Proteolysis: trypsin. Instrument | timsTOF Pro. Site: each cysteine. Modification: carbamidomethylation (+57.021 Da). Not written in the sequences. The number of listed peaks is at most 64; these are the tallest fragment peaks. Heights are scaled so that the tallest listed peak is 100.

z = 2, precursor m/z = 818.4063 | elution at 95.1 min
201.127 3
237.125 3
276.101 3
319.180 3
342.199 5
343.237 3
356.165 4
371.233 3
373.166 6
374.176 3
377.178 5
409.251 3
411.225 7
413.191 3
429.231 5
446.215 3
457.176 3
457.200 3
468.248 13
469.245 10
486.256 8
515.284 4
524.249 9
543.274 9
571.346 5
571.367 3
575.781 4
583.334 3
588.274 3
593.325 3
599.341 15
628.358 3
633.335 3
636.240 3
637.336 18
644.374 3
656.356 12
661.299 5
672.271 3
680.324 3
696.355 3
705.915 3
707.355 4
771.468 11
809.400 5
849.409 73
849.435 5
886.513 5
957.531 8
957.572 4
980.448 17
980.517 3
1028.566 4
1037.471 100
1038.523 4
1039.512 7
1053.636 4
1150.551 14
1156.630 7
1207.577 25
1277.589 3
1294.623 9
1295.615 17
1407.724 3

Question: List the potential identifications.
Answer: DILSGIGMPDIFSDR (confidence 99%)

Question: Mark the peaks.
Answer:
y3	377.18
y4	524.25
y5	637.34
y7	849.41
y8	980.45
y9	1037.47
y10	1150.55
y10^2+	575.78
y11	1207.58
y12	1294.62
b3	342.20
b4	429.23
b5	486.26
b6	599.34
b7	656.36
y12-NH3	1277.59
b4-H2O	411.23
b5-H2O	468.25
a2	201.13
a6	571.35
prec-H2O^2+	809.40

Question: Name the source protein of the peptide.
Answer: Thyroxine-binding globulin (A0A8C7RAU0, Oncorhynchus mykiss), residues 401 to 415 (not unique: other genes encoding it, 3).

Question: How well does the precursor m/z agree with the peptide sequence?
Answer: The calculated m/z comes out at 818.4060, for an error of +0.4 ppm.

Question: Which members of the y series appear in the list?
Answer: y3, y4, y5, y7, y8, y9, y10, y11 and y12.

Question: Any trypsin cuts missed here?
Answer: None were missed.